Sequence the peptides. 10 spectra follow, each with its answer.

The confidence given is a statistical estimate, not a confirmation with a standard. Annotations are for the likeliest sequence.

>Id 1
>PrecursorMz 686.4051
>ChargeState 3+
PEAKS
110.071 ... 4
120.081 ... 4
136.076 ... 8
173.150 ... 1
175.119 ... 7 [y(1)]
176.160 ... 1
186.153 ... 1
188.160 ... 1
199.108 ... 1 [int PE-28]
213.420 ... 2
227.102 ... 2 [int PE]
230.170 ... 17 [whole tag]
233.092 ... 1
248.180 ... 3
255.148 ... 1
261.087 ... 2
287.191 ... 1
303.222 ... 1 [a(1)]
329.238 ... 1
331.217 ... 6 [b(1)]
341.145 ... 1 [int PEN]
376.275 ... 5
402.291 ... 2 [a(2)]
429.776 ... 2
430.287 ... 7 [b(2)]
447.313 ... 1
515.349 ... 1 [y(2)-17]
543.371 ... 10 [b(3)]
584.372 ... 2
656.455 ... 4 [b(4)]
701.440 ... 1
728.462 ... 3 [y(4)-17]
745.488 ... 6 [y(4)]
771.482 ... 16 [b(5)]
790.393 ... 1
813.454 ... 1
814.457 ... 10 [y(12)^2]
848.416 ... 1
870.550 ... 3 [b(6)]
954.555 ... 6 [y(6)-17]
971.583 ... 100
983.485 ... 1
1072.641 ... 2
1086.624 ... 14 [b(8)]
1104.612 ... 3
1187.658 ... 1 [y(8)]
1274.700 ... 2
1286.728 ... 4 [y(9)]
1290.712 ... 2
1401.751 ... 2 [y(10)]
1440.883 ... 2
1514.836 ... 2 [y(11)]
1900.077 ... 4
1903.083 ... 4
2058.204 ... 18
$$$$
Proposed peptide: [+229.1629]-TVLLDVTDPENVK[+229.1629]R (0.99)
PTMs: a TMT 6/10/11-plex tag on the N-terminus and a TMT 6/10/11-plex tag on K13
Formula: C85[13C]8H159N21[15N]2O28
Calculated mass: 2056.1934 Da
From protein: Dehydrogenase/reductase SDR family member 9 (DHRS9, Q9BPW9)
Neutral mass: 2056.193 Da

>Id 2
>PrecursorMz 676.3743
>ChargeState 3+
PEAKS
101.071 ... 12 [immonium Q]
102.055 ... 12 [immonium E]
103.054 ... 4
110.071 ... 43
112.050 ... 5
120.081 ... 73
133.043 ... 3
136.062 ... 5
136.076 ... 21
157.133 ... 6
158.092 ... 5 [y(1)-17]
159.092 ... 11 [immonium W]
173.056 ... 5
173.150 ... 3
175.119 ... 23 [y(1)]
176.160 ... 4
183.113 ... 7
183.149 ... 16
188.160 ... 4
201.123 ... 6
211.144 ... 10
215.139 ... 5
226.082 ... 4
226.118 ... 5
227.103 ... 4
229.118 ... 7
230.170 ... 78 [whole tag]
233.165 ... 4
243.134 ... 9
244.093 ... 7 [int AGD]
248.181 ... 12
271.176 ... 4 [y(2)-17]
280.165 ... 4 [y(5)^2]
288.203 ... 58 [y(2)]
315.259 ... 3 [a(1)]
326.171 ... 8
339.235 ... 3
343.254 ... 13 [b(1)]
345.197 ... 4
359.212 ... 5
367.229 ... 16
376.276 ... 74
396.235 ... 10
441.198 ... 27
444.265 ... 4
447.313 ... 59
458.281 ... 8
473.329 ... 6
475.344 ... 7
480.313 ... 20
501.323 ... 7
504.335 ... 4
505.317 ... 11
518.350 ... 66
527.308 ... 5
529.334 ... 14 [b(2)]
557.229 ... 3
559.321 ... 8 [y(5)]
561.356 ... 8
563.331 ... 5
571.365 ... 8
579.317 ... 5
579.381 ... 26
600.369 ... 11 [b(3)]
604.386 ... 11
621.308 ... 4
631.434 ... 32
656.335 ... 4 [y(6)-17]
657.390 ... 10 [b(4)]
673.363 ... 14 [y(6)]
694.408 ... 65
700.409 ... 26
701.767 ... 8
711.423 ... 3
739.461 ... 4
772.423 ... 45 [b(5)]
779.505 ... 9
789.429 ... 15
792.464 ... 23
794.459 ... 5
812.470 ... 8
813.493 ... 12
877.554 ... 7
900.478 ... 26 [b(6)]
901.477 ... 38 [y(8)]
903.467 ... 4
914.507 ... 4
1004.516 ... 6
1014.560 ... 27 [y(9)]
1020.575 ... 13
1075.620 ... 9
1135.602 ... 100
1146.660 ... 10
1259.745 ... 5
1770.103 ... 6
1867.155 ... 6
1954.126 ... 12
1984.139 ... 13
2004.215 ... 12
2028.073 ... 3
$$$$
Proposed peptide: [+229.1629]-LWAGDQILEVNGVDLR (0.99)
PTMs: a TMT 6/10/11-plex tag on the N-terminus
Formula: C88[13C]4H148N23[15N]O27
Calculated mass: 2026.1050 Da
From protein: InaD-like protein (PATJ, Q8NI35)
Neutral mass: 2026.101 Da

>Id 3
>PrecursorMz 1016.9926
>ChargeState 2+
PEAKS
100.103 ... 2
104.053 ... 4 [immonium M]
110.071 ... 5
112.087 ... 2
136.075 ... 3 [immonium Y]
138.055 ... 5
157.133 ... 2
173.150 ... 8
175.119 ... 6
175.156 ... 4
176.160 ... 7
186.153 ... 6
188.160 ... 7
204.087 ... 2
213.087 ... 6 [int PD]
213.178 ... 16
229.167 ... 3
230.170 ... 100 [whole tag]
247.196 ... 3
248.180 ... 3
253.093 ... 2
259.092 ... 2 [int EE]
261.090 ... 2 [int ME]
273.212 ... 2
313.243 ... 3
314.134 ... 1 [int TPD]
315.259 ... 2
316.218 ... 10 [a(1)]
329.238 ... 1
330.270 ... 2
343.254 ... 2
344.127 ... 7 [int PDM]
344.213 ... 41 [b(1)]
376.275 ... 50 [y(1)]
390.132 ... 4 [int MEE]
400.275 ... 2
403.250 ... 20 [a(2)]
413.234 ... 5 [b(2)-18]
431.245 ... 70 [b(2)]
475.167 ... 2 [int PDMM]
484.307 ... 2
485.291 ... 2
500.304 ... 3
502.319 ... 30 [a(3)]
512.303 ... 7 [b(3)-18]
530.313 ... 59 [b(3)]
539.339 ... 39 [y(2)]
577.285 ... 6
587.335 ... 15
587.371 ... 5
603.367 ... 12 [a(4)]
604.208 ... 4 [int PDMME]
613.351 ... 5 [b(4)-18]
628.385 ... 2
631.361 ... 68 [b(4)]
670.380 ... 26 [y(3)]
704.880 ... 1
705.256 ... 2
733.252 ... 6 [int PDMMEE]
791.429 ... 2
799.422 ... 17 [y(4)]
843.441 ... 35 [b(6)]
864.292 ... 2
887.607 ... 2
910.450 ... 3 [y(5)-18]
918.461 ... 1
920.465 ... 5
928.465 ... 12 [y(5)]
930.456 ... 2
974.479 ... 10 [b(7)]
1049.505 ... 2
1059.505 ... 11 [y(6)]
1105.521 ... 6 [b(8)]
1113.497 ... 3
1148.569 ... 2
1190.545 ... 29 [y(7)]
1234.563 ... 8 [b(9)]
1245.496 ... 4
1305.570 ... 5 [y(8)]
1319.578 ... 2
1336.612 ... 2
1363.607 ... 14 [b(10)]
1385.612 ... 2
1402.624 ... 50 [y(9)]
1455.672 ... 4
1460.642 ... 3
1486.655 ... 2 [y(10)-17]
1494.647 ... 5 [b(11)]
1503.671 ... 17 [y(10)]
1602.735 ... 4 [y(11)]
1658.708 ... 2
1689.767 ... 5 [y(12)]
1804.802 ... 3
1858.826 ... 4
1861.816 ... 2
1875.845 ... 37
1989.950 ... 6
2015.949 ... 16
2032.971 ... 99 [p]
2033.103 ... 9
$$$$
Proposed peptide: [+229.1629]-NSVTPDMMEEMYK[+229.1629] (0.99)
PTMs: a TMT 6/10/11-plex tag on the N-terminus and a TMT 6/10/11-plex tag on K13
Formula: C81[13C]8H143N17[15N]2O28S3
Calculated mass: 2031.9721 Da
From protein: Large ribosomal subunit protein uL18 (RPL5, P46777)
Neutral mass: 2031.971 Da

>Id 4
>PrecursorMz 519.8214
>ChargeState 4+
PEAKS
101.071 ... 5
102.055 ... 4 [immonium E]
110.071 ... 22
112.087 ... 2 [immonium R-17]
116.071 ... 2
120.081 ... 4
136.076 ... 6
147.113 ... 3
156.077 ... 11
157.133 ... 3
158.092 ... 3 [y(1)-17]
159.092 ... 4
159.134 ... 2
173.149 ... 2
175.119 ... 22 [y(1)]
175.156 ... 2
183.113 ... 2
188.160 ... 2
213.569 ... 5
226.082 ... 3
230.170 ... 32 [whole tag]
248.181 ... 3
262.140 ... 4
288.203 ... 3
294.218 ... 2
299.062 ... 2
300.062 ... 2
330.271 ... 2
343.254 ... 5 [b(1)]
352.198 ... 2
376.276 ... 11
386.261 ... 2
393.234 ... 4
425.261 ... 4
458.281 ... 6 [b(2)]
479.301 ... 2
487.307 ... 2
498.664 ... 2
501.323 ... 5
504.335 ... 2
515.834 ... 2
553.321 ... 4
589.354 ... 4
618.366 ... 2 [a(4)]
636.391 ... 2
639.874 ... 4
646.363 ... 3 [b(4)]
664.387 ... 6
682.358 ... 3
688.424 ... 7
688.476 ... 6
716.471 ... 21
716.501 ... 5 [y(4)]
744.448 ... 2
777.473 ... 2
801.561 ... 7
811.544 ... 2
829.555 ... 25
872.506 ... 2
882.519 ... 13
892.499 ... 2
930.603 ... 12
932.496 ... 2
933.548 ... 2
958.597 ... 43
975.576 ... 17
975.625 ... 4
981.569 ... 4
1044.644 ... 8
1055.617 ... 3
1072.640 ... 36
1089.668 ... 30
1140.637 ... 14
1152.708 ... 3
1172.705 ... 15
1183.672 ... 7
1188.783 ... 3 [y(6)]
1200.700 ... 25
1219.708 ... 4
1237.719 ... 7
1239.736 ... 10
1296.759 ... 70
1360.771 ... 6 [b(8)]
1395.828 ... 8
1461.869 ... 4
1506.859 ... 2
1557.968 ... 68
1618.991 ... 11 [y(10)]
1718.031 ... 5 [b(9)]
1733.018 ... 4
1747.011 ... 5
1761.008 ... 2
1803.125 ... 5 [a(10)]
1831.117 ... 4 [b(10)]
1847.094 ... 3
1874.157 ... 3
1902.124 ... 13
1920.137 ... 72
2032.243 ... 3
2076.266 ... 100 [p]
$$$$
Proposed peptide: [+229.1629]-LDSTLEK[+229.1629]DK[+229.1629]LAR (0.90)
PTMs: a TMT 6/10/11-plex tag on the N-terminus, a TMT 6/10/11-plex tag on K7 and a TMT 6/10/11-plex tag on K9
Formula: C83[13C]12H165N20[15N]3O27
Calculated mass: 2075.2559 Da
From protein: Mitochondrial inner membrane m-AAA protease component AFG3L2 (AFG3L2, Q9Y4W6)
Neutral mass: 2075.256 Da

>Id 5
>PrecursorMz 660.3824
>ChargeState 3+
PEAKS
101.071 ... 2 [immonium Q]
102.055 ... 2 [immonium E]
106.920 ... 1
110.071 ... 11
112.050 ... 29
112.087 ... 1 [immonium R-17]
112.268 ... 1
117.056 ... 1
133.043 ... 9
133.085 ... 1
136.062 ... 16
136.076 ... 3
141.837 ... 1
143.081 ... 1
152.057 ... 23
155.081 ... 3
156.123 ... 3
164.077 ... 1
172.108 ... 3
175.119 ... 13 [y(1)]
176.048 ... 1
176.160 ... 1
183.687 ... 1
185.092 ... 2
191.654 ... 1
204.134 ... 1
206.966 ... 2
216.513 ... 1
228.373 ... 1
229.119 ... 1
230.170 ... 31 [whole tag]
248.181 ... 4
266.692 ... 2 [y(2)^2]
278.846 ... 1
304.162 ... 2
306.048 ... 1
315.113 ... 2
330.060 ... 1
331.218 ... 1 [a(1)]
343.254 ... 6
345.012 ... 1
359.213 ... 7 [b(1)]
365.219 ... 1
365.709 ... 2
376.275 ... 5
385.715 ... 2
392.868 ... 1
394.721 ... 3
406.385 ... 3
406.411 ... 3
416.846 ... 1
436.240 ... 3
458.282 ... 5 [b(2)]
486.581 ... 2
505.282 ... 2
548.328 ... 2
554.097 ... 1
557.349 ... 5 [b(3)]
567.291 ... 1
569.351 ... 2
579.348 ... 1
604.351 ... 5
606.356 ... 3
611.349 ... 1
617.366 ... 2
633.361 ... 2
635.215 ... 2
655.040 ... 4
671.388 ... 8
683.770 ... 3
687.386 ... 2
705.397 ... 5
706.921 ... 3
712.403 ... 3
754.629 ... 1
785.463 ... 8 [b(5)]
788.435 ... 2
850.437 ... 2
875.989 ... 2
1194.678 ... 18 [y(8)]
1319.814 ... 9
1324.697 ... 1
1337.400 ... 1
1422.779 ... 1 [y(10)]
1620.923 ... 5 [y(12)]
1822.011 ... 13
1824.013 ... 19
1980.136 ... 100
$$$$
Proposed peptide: [+229.1629]-EVVLDANTTQFK[+229.1629]R (0.90)
PTMs: a TMT 6/10/11-plex tag on the N-terminus and a TMT 6/10/11-plex tag on K12
Formula: C82[13C]8H149N21[15N]2O26
Calculated mass: 1978.1253 Da
From protein: 1-phosphatidylinositol 4,5-bisphosphate phosphodiesterase beta-3 (PLCB3, Q01970)
Neutral mass: 1978.125 Da

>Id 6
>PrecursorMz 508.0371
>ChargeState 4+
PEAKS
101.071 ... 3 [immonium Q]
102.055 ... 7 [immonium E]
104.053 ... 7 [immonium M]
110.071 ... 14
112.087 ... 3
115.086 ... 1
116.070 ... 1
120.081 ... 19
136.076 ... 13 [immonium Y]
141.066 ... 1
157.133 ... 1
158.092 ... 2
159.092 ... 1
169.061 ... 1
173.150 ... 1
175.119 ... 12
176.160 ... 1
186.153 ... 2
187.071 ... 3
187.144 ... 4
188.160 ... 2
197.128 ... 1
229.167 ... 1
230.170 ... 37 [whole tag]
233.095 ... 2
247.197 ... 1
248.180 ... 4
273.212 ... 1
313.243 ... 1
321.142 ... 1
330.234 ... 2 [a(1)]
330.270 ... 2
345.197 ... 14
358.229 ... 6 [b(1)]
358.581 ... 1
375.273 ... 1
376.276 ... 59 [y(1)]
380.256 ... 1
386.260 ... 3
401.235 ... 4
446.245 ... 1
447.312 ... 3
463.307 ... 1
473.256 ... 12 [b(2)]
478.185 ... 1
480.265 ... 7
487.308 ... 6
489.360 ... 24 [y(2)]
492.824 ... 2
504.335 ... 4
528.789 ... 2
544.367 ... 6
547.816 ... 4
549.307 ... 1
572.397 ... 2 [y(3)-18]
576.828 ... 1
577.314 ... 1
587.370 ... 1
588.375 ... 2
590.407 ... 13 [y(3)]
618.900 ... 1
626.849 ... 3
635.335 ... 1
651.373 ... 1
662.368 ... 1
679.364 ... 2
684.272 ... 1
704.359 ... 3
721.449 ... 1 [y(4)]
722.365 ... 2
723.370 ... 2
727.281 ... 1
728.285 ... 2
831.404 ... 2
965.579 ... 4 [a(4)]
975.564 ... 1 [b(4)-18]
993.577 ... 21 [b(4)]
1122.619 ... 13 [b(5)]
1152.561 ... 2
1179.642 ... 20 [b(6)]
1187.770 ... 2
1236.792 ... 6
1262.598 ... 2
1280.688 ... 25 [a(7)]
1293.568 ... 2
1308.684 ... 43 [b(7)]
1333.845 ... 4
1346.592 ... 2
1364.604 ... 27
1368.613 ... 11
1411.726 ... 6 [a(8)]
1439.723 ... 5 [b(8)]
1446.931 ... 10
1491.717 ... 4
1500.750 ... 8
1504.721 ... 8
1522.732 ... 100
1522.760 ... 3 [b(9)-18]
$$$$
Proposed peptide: [+229.1629]-QDYK[+229.1629]EGEMTLK[+229.1629] (0.99)
PTMs: a TMT 6/10/11-plex tag on the N-terminus, a TMT 6/10/11-plex tag on K4 and a TMT 6/10/11-plex tag on K11
Formula: C81[13C]12H152N17[15N]3O27S
Calculated mass: 2028.1170 Da
From protein: Proteasome subunit alpha type-4 (PSMA4, P25789)
Neutral mass: 2028.119 Da

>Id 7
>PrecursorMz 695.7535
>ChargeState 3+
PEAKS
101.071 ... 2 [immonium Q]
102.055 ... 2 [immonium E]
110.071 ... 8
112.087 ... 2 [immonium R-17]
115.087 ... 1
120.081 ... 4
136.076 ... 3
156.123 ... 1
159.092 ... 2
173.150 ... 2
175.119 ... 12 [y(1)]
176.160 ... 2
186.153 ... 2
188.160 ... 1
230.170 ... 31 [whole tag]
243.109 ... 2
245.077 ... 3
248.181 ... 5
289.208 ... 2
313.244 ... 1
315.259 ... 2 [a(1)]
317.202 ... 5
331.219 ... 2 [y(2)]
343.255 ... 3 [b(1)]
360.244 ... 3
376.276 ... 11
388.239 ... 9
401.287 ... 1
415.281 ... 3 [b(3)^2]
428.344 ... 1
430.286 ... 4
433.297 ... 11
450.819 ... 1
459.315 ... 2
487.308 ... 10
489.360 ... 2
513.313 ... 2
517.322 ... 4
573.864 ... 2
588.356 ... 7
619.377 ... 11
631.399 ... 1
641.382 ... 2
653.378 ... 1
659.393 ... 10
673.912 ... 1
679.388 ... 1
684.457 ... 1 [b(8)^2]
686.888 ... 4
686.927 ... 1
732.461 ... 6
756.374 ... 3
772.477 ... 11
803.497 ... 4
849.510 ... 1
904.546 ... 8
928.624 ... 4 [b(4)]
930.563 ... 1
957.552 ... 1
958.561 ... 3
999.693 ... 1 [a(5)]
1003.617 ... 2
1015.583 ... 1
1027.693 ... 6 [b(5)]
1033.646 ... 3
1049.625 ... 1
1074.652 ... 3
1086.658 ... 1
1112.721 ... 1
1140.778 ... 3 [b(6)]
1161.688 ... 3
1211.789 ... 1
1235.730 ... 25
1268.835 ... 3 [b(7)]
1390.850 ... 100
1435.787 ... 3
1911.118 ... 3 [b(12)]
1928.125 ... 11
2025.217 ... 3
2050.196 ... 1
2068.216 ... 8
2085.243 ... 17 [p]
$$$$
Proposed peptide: [+229.1629]-LK[+229.1629]EVVLQVEEERR (0.90)
PTMs: a TMT 6/10/11-plex tag on the N-terminus and a TMT 6/10/11-plex tag on K2
Formula: C86[13C]8H163N23[15N]2O27
Calculated mass: 2084.2359 Da
From protein: Myosin-14 (MYH14, Q7Z406)
Neutral mass: 2084.239 Da

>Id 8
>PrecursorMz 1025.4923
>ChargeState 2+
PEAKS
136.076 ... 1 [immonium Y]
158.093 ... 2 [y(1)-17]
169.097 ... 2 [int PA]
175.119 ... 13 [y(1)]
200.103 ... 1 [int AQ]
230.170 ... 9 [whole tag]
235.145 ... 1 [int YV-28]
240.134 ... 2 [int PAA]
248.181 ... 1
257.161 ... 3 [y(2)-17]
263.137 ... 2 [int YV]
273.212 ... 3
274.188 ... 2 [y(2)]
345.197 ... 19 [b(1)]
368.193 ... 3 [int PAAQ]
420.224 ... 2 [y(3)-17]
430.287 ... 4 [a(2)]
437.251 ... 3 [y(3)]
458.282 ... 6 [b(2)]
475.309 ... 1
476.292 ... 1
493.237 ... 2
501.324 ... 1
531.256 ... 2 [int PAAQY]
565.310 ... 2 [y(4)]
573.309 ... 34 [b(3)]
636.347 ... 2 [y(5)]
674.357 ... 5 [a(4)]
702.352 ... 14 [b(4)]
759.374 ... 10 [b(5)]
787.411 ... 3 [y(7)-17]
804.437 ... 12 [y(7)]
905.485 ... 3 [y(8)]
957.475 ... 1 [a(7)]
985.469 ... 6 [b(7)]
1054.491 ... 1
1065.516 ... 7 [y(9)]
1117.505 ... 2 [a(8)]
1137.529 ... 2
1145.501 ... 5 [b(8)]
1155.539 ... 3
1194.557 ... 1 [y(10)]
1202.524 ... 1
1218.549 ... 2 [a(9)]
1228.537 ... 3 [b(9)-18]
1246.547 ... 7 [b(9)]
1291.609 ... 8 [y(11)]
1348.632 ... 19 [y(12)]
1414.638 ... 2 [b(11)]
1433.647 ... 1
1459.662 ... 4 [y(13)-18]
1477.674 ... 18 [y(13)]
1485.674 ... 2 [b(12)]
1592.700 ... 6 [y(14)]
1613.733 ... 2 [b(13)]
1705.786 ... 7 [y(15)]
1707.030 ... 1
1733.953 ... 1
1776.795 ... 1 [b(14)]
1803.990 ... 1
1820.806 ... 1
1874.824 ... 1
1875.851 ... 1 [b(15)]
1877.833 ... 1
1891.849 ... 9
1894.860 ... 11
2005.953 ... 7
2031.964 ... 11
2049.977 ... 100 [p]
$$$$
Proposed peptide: [+229.1629]-DLDEGPEC[+57.0215]TPAAQYVR (0.99)
PTMs: a TMT 6/10/11-plex tag on the N-terminus and carbamidomethylation on C8
Formula: C84[13C]4H137N22[15N]O31S
Calculated mass: 2048.9676 Da
From protein: Desmocollin-3 (DSC3, Q14574)
Neutral mass: 2048.970 Da

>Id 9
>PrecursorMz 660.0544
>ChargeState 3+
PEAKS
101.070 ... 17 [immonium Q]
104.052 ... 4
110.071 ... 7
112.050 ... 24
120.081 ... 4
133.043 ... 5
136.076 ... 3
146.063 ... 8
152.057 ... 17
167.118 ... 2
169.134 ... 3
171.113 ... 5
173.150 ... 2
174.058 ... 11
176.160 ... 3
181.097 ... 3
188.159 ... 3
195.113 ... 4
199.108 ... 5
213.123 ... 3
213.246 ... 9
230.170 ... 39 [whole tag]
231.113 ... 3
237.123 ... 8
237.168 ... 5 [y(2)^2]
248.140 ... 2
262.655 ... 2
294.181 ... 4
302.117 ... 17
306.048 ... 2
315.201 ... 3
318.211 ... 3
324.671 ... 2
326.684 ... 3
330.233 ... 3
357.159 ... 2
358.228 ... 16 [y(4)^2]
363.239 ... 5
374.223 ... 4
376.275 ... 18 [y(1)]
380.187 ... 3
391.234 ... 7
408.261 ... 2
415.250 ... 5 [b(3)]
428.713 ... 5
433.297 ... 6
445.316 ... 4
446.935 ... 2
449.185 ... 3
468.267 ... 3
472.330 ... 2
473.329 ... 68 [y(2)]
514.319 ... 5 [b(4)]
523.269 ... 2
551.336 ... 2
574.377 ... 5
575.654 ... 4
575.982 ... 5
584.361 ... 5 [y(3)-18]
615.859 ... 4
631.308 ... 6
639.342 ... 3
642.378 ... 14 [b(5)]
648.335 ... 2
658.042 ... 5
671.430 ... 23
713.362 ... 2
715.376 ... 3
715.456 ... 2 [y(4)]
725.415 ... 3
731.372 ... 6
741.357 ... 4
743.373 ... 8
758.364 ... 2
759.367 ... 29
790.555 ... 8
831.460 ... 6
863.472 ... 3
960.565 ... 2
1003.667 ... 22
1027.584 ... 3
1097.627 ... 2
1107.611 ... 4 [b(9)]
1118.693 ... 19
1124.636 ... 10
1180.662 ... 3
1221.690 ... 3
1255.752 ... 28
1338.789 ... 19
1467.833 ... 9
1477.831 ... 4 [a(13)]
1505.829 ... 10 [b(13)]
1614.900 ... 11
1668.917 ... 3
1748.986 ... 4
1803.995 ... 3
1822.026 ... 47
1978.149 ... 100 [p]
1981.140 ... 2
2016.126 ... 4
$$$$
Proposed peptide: [+229.1629]-GGAVQPPRDGVLEPK[+229.1629] (0.98)
PTMs: a TMT 6/10/11-plex tag on the N-terminus and a TMT 6/10/11-plex tag on K15
Formula: C82[13C]8H150N22[15N]2O25
Calculated mass: 1977.1413 Da
From protein: RalA-binding protein 1 (RALBP1, Q15311)
Neutral mass: 1977.141 Da

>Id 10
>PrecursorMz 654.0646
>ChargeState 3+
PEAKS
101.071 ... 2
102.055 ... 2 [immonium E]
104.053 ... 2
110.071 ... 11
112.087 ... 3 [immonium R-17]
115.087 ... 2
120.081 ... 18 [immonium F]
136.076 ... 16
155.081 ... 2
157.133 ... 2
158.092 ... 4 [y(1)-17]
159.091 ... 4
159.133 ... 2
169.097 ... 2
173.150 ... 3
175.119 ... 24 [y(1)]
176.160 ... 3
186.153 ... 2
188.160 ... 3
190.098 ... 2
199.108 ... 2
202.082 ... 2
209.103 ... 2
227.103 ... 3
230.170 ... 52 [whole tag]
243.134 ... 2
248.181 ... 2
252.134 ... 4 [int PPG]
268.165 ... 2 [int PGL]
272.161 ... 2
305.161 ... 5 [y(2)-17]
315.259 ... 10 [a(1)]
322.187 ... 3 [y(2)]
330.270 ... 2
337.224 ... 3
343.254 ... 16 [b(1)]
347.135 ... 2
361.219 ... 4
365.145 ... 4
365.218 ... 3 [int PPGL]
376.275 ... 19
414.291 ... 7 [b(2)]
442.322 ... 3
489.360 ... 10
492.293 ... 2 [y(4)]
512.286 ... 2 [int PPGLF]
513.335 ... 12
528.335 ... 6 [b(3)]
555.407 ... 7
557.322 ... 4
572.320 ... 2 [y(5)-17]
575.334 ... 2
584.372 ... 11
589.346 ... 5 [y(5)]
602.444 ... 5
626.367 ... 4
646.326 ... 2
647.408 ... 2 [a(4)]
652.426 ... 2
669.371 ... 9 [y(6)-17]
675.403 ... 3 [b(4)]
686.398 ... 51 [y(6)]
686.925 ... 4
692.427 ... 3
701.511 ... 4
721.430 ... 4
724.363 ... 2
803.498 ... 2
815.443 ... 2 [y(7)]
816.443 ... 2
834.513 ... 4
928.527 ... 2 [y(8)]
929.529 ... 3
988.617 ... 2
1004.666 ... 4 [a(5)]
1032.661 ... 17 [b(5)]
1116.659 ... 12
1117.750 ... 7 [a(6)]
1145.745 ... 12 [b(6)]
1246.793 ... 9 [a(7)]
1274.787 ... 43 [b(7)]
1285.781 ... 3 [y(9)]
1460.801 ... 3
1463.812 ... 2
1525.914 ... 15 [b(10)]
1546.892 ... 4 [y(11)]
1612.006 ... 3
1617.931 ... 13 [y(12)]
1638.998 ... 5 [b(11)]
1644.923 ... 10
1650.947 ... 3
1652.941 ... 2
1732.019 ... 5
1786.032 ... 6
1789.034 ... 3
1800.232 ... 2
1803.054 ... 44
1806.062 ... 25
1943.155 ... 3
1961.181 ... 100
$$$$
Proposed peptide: [+229.1629]-IANFK[+229.1629]IEPPGLFR (0.99)
PTMs: a TMT 6/10/11-plex tag on the N-terminus and a TMT 6/10/11-plex tag on K5
Formula: C88[13C]8H152N20[15N]2O21
Calculated mass: 1959.1711 Da
From protein: DNA topoisomerase 1 (TOP1, P11387)
Neutral mass: 1959.172 Da

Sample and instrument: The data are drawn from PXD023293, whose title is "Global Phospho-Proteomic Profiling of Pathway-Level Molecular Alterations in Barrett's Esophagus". Species: Homo sapiens. Pilot study mapping proteome and phosphoproteome changes in Barrett's esophagus lesions versus paired adjacent normal squamous tissue and biopsies from non-Barrett's patients. Two cohorts of ten biopsies each (discovery, deeply fractionated; validation, shallow) were TMT-multiplexed, with phosphopeptide enrichment. Enzyme: trypsin. Acquired on Q Exactive HF-X. Peaks come from MaxQuant's processed lists, in which most multiply charged fragments are given as 1+.